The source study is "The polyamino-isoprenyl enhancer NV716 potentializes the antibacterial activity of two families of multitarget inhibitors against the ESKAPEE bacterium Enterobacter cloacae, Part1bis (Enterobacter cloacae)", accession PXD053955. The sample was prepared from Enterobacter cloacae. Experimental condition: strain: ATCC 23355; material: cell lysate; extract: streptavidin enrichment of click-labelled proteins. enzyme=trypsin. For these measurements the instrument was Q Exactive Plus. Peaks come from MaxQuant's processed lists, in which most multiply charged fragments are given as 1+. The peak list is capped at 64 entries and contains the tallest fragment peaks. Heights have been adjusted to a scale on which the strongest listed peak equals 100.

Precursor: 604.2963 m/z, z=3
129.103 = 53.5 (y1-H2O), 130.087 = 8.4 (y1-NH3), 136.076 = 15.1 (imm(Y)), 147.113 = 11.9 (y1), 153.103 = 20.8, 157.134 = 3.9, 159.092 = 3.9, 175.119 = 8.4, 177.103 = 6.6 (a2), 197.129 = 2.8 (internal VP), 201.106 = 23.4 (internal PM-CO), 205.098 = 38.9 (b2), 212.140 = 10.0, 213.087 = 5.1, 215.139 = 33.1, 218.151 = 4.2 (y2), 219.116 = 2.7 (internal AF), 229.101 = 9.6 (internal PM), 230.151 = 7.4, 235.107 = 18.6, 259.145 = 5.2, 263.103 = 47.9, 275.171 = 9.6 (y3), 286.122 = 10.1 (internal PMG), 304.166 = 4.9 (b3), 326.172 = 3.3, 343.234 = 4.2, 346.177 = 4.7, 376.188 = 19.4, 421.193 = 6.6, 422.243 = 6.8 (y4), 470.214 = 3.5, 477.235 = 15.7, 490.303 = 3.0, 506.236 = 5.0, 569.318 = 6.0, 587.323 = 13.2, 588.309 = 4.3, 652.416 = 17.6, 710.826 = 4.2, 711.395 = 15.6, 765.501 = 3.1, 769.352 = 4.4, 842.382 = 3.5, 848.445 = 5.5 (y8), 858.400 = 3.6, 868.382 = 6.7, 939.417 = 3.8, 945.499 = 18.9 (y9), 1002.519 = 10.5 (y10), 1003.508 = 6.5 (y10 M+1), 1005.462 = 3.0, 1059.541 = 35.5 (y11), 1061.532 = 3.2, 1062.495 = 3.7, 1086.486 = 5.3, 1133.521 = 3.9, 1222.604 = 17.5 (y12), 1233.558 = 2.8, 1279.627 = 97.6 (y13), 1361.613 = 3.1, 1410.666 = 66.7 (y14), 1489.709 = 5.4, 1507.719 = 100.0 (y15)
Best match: FGVPMGYGGPHAAFFGAK
Match confidence: near certain
Theoretical neutral mass: 1809.8661 Da
Mass error: +0.5 ppm
Bonds covered: 13 of 17
Source protein: Glycine dehydrogenase (decarboxylating) (gcvP, A0A144PSV8)
Position in protein: 273-290
Organism: Enterobacter cloacae
Residues the ladder does not order: F1-G2, H11-F14